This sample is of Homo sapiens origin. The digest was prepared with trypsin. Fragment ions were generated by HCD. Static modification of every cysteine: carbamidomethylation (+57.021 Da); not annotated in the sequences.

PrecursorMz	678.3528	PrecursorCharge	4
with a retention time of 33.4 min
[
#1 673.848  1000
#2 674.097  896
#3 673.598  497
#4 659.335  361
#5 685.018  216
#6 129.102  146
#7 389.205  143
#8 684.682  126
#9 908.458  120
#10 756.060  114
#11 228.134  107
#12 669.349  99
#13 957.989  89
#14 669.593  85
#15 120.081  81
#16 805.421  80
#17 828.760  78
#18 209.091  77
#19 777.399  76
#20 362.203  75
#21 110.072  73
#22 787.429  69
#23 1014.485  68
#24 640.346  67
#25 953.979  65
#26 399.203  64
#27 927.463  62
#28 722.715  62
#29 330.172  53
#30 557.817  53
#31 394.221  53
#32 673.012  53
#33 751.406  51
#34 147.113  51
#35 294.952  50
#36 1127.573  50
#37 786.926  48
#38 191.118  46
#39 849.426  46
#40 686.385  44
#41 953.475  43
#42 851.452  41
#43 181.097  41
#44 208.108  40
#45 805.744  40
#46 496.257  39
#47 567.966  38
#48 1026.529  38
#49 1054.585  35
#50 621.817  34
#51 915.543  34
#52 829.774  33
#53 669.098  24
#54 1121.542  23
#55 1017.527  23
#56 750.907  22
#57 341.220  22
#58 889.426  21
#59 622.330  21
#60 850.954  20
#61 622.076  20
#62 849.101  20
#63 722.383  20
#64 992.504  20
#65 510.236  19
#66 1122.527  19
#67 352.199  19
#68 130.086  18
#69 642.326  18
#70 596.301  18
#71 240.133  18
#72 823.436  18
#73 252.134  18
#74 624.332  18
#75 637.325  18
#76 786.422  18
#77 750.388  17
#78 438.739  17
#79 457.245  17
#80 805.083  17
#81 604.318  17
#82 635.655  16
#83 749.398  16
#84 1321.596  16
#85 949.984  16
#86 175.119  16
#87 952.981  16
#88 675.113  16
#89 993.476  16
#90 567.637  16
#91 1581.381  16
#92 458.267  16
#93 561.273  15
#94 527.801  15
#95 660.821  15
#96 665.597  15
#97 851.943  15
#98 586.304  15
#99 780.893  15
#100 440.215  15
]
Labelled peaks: 147.11 is y1 +K; 362.20 is y3 +SQ; 659.34 is y6 +PAE; 330.17 is y6²⁺; 787.43 is y7 +K; 394.22 is y7²⁺; 915.54 is y8 +K; 458.27 is y8²⁺; 557.82 is y10²⁺ +AQ; 622.33 is y11²⁺ +E; 686.39 is y12²⁺ +K; 750.91 is y13²⁺ +E; 786.42 is y14²⁺ +A; 850.95 is y15²⁺ +E; 567.64 is y15³⁺; 908.46 is y16²⁺ +D; 957.99 is y17²⁺ +V; 1026.53 is y18²⁺ +H; 684.68 is y18³⁺; 722.38 is y19³⁺ +I; 756.06 is y20³⁺ +T; 805.08 is y21³⁺ +F; 828.76 is y22³⁺ +A; 129.10 is y1-H2O; 130.09 is y1-NH3; 208.11 is b2-H2O; 209.09 is b2-NH3; 640.35 is b6-H2O; 777.40 is b7-H2O; 389.21 is b7-H2O²⁺; 438.74 is b8-H2O²⁺; 496.26 is b9-H2O²⁺; 1121.54 is b10-NH3; 561.27 is b10-NH3²⁺; 596.30 is b11-H2O²⁺; 1321.60 is b12-NH3; 660.82 is b12-H2O²⁺; 889.43 is b16-NH3²⁺; 952.98 is b17-H2O²⁺; 953.48 is b17-NH3²⁺; 1017.53 is b18-NH3²⁺; 673.60 is prec-H2O⁴⁺; 673.85 is prec-NH3⁴⁺; 352.20 is internal-TIH; 110.07 is imm H; 120.08 is imm F; 674.10 is prec-NH3⁴⁺+i; 685.02 is y18³⁺+i; 722.72 is y19³⁺+i; 751.41 is y13²⁺+i; 786.93 is y14²⁺+i; 805.42 is y21³⁺+i; 851.45 is y15²⁺+i; 953.98 is b17-NH3²⁺+i
First choice: QPAFTIHVDEAEKEAQKKPAESQK via the M+1 peak, 90%
Modified residues: none | Calculated monoisotopic mass: 2708.3770 Da | Backbone bonds with an ion: 18 of 23 | Precursor neutral mass: 2709.382 Da (M+1 peak)